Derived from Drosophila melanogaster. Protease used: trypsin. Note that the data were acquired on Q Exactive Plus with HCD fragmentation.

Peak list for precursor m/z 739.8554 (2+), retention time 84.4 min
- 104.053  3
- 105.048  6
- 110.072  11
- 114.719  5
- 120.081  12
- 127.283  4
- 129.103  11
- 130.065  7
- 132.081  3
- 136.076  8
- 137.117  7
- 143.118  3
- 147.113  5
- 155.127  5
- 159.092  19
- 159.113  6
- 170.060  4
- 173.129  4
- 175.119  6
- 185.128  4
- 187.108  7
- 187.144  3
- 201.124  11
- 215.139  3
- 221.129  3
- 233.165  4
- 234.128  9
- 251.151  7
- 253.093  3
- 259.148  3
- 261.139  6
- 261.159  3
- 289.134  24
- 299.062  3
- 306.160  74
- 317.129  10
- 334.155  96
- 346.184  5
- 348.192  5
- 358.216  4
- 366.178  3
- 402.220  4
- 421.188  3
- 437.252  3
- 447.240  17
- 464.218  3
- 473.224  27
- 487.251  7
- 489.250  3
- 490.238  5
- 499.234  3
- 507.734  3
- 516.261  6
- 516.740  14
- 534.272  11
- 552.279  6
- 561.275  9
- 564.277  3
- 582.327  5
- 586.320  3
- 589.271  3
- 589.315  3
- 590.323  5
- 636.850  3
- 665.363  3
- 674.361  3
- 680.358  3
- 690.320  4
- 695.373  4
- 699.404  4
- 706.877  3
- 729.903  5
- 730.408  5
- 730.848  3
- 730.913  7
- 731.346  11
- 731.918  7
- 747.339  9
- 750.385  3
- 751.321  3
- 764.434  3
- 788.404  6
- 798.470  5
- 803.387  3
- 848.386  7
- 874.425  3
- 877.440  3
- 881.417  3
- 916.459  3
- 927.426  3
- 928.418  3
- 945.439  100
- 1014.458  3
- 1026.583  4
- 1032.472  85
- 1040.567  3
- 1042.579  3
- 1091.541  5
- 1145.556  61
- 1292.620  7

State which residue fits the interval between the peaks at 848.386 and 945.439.
Gap: 97.053 | Match: proline (P) | Residue mass: 97.053

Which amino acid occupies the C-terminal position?
Arginine, written R.

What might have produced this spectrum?
WFISPTGTNEGNR [0.99]

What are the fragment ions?
120.081  imm(F)
159.092  imm(W)
173.129  internal IS-CO
175.119  y1
201.124  internal IS
233.165  internal FI-CO
261.159  internal FI
306.160  a2
334.155  b2
346.184  y3
348.192  internal FIS
447.240  b3
464.218  y9-H2O^2
473.224  y9^2
507.734  y10-H2O^2
516.261  b4-H2O
516.740  y10^2
534.272  b4
564.277  y11-H2O^2
589.271  y5
690.320  y6
730.848  precursor-H2O^2
731.346  precursor-NH3^2
747.339  y7
848.386  y8
927.426  y9-H2O
928.418  y9-NH3
945.439  y9
1014.458  y10-H2O
1032.472  y10
1145.556  y11
1292.620  y12

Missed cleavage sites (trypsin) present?
No missed cleavages.

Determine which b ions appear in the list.
b2, b3 and b4.

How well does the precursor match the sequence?
The calculated value is m/z 739.8548, and the resulting error is +0.8 ppm.